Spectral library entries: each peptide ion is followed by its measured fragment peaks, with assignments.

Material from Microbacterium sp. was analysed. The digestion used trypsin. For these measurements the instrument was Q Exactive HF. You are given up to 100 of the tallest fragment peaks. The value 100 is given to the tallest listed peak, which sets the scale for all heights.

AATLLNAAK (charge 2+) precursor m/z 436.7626
70.066 91
72.081 30
74.060 26 imm T
75.055 4
84.045 55
84.081 14 imm K-NH3
86.097 34 imm L/I
101.071 38
107.535 4
110.071 45
112.086 4
115.086 36 a2
120.081 7
128.107 7
129.066 5
129.102 54 y1-H2O
130.065 5
130.086 4 y1-NH3
132.080 13
143.081 28 b2
147.113 8 y1
159.091 30
169.134 5
170.059 38
173.128 100
175.118 31
183.149 26
187.143 24
197.128 6
201.123 19 y2-NH3
211.143 14
212.984 8
215.138 6
225.098 5
226.117 6 b3-H2O
234.128 4
244.130 5 b3
249.097 5
253.092 16
266.123 6
289.131 6
289.187 5 y3
299.168 6 int LNA
403.229 17 y4
457.249 57
516.315 34 y5
522.312 42
629.396 18 y6
650.369 8
730.442 7 y7
Assignment confidence: 0.99

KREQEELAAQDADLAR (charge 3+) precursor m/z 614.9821
175.119 13 y1
212.179 12
246.155 10 y2
302.565 8
359.237 45 y3
400.701 9 b6(2+)
457.746 8
474.266 12 y4
492.760 7 b8(2+)
545.299 62 y5
660.329 100 y6
671.350 12 b5
771.365 25 y7-NH3
772.393 10 a6
788.389 76 y7
800.386 45 b6
859.426 70 y8
871.427 36
913.460 13 b7
930.461 49 y9
956.510 9 a8
984.512 28 b8
1027.544 24 a9
1055.557 11 b9
Assignment confidence: 0.99